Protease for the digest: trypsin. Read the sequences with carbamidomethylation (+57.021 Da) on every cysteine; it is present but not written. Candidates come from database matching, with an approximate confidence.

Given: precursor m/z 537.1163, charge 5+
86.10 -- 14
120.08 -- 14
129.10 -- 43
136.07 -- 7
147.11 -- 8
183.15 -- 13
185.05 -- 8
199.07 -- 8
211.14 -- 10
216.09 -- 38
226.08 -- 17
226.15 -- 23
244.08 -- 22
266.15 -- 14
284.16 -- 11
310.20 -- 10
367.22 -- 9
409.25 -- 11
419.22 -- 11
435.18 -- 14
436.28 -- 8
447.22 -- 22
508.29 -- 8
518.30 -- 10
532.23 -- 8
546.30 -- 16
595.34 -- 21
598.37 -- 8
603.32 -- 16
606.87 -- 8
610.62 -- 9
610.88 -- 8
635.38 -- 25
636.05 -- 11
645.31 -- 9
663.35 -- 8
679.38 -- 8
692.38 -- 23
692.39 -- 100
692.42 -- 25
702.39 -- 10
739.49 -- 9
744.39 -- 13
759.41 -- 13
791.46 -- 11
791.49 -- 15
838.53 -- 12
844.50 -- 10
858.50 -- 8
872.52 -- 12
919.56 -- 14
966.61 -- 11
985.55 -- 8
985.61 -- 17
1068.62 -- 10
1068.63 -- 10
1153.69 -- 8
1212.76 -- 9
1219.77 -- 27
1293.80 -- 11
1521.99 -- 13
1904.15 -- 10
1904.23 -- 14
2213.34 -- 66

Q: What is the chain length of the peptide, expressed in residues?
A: 23 amino acid residues.

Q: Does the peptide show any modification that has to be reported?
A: No.

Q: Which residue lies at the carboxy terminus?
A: Lysine [K].

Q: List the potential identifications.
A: NEPKPLVFNIIRDIIKVPSVYVK (confidence 99%)

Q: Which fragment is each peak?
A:
147.11	y1
409.25	y3
508.29	y4
595.34	y5
692.39	y6
791.46	y7
919.56	y8
1904.15	y16
635.38	y16^3
2213.34	y19
1219.77	y21^2
244.08	b2
679.38	b6
226.08	b2-18
702.39	b12-18^2
216.09	a2
183.15	internal-PL-28
211.14	internal-PL
226.15	internal-PK
266.15	internal-VPS-18
284.16	internal-VPS
447.22	internal-PSVY
546.30	internal-PSVYV
86.10	L/I immonium

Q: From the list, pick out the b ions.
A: b2 and b6.

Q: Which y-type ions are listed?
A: y1, y3, y4, y5, y6, y7, y8, y16, y19 and y21.